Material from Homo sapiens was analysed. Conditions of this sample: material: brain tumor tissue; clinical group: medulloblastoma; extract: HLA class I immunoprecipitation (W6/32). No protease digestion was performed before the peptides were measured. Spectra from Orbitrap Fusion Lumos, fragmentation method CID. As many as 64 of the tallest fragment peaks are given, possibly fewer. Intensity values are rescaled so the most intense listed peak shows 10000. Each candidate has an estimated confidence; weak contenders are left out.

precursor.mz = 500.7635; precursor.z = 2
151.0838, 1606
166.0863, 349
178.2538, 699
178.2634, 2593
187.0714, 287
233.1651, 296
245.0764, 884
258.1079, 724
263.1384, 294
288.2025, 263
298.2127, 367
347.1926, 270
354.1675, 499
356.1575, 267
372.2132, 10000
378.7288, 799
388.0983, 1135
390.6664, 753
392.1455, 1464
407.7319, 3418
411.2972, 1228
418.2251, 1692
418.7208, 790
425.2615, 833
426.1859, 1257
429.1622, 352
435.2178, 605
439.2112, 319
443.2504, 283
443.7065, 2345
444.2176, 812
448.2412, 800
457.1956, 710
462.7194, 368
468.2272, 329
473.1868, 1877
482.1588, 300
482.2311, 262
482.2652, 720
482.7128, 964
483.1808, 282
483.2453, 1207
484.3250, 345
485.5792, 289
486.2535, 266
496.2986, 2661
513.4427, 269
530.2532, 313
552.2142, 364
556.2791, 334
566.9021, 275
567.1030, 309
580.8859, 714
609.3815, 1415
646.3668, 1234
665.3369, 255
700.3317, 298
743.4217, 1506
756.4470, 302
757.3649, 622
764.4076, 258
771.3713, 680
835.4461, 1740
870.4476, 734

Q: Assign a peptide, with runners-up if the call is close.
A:
1) GEAPPGRVAF | very high, 98%

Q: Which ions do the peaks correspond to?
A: 166.0863 = y1, 646.3668 = y6, 743.4217 = y7, 372.2132 = y7(2+), 407.7319 = y8(2+), 187.0714 = b2, 258.1079 = b3, 665.3369 = b7, 764.4076 = b8, 835.4461 = b9, 418.2251 = b9(2+)
Looks chimeric with: DEFIAHRL/2 at m/z 500.76, with 245.0764 = b2, 288.2025 = y2, 392.1455 = b3, 425.2615 = y3, 496.2986 = y4, 609.3815 = y5, 756.4470 = y6